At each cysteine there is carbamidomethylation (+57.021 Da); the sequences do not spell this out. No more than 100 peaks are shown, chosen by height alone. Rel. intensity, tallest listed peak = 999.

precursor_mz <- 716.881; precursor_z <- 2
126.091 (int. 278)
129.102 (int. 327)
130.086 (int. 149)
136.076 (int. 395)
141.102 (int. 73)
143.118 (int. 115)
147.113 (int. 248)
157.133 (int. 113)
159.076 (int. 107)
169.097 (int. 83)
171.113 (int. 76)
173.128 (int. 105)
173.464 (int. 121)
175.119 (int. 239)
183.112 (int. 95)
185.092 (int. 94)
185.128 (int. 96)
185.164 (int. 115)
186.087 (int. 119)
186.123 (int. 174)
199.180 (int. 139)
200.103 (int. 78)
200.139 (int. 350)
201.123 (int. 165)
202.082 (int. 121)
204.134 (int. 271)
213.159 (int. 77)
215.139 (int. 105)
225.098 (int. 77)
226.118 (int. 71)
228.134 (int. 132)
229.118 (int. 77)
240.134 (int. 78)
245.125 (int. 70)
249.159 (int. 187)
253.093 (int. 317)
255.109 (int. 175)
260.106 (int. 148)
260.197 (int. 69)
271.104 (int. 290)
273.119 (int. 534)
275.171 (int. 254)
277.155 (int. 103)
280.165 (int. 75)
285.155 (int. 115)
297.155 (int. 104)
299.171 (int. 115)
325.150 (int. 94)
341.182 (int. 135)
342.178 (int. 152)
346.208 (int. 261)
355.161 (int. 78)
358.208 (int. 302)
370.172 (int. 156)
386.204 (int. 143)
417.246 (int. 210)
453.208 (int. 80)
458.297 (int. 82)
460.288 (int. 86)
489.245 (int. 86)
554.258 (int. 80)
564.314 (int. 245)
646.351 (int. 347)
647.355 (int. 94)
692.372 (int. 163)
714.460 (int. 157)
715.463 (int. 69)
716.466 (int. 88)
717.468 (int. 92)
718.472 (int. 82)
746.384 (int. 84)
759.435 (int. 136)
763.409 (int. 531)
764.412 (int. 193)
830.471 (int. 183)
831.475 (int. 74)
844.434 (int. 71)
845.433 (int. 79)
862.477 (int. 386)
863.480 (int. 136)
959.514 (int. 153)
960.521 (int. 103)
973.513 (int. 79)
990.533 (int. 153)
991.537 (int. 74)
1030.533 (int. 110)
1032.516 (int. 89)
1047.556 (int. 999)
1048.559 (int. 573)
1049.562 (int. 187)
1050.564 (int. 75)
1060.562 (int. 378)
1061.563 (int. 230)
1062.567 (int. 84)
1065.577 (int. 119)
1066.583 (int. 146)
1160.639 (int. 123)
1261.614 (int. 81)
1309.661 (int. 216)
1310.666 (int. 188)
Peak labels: [(129.102, "y1-H2O"), (130.086, "y1-NH3"), (147.113, "y1"), (159.076, "b2"), (186.123, "y2-H2O"), (200.103, "int(AAG)"), (204.134, "y2"), (245.125, "a3"), (255.109, "b3-H2O"), (273.119, "b3"), (275.171, "y3"), (285.155, "int(NLG)"), (299.171, "int(LGQ)"), (346.208, "y4"), (358.208, "a4"), (386.204, "b4"), (417.246, "y5"), (554.258, "b6-NH3"), (564.314, "y6"), (692.372, "y7"), (746.384, "y8-NH3"), (763.409, "y8"), (764.412, "y8 iso1"), (862.477, "y9"), (863.480, "y9 iso1"), (973.513, "y10-NH3"), (990.533, "y10"), (991.537, "y10 iso1"), (1030.533, "y11-NH3"), (1047.556, "y11"), (1048.559, "y11 iso1"), (1049.562, "y11 iso2"), (1050.564, "y11 iso3"), (1160.639, "y12")]
Candidate sequences:
1. ASNLGQVAQFAAAGK, 0.50
2. ASNIGQVAQFAAAGK, 0.50
Mass alone cannot separate the I and L versions.

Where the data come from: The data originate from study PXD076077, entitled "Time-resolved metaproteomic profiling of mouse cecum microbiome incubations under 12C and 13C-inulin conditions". Enzymatic digestion was performed using trypsin. Run on Orbitrap Fusion, fragmented with HCD.